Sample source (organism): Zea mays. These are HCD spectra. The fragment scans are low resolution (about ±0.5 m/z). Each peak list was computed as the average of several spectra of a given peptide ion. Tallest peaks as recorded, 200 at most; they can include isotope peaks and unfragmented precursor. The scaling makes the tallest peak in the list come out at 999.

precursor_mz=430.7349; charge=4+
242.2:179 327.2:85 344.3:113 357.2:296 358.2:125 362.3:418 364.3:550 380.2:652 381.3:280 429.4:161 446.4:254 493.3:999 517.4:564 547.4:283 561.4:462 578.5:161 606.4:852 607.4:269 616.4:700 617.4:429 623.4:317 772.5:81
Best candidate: LIHELVTGSFQNHPK, probability 0.90
Theoretical neutral mass: 1718.9104 Da
Backbone bonds with an ion: 5 of 14
Residues whose order the peaks leave open: L1-H3, V6-F10, Q11-N12, H13-K15
Fragment matches: 381.3 y3, 623.4 y5, 364.3 b3, 493.3 b4, 606.4 b5, 578.5 a5, 607.4 b5 M+1